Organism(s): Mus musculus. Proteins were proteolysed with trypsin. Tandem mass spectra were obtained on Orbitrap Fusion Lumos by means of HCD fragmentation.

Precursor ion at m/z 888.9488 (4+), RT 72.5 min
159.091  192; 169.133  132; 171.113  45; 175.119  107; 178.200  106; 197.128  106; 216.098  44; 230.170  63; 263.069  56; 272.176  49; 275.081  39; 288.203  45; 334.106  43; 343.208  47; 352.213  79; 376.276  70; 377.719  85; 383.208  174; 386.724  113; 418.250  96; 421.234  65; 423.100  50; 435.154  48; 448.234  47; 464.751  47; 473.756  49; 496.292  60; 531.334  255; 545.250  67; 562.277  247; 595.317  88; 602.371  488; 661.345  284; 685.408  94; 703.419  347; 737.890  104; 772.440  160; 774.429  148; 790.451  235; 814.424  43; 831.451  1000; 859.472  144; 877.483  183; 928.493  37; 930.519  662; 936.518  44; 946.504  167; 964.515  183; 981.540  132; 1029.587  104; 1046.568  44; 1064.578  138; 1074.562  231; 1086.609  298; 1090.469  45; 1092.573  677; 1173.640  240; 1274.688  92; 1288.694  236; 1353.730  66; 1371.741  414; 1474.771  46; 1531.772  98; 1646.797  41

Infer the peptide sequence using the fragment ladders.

The neutral mass is 3551.766 Da for the 4+ precursor at m/z 888.9488.

y series from the C-terminal end, starting value H2O + H+ (19.018):
y1 175.119: +156.101 = R
y2 288.203: +113.084 = L/I
y3 448.234: +160.031 = C(+57.02)
y4 562.277: +114.043 = N
y5 661.345: +99.068 = V
y6 774.429: +113.084 = L/I
y7 831.451: +57.022 = G
y8 930.519: +99.068 = V
y9 1029.587: +99.068 = V
y10 1086.609: +57.022 = G
y11 1173.640: +87.031 = S
y12 1274.688: +101.048 = T
y13 1371.741: +97.053 = P
y14 1531.772: +160.031 = C(+57.02)
y15 1646.797: +115.025 = D
The whole peptide (MH+) lies 1905.98 above the last y ion, matching a gap, not read here

The b-ion series, read from the N-terminus, with a start of 1.007 (one proton):
b2 418.250: +417.243 = a gap (could be G + M, or S + T, after taking off the terminal +229.16, in either order)
b3 531.334: +113.084 = L/I
b4 602.371: +71.037 = A
b5 703.419: +101.048 = T
b6 790.451: +87.032 = S
b7 877.483: +87.032 = S
b8 964.515: +87.032 = S
b9 1092.573: +128.058 = Q
b11 1288.694: +196.121 = a gap (could be P + V, in either order)
b12 1474.771: +186.077 = W

Between the cleavages of b 1474.771 and y 1646.797, by the precursor mass: 432.21 = a gap, not read here

Combined: <gap 417.243>LATSSSQ<gap 196.121>W<gap 432.21>DC(cam)PTSGVVGLVNC(cam)LR. These steps give only the mass of each gap. L stands for leucine or isoleucine, which have the same mass.

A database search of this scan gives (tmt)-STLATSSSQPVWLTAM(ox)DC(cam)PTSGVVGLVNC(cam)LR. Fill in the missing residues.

417.243 = (tmt)-ST (calculated 417.243)
196.121 = PV (calculated 196.121)
432.21 = LTAM(ox) (calculated 432.204)
Its calculated mass is 3551.763 Da, and the precursor gives 3551.766.

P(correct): 99%
Annotated peaks: y7 at 831.451, b9 at 1092.573, y8 at 930.519, b4 at 602.371, y13 at 1371.741, b5 at 703.419, y10 at 1086.609, y5 at 661.345, b3 at 531.334, y4 at 562.277, y11 at 1173.640, b11 at 1288.694, b6 at 790.451, b9-H2O at 1074.562, imm. W at 159.091, b7 at 877.483, b8 at 964.515, internal-PVW at 383.208, b8-H2O at 946.504, b6-H2O at 772.440, y6 at 774.429, b7-H2O at 859.472, a9 at 1064.578, internal-PV-CO at 169.133, y1 at 175.119, internal-PV at 197.128, y9 at 1029.587, y14 at 1531.772, b2 at 418.250, b5-H2O at 685.408, y12 at 1274.688, y4-NH3 at 545.250, y13-H2O at 1353.730, intact tag at 230.170, internal-PVWL at 496.292, internal-M(ox)D at 263.069, internal-M(ox)DC(cam) at 423.100, internal-TAM(ox)D at 435.154, y3 at 448.234, b12 at 1474.771, internal-GL at 171.113, y2 at 288.203, internal-SQ at 216.098, a8 at 936.518, y7-NH3 at 814.424, internal-AM(ox)D at 334.106, y15 at 1646.797, internal-NC(cam) at 275.081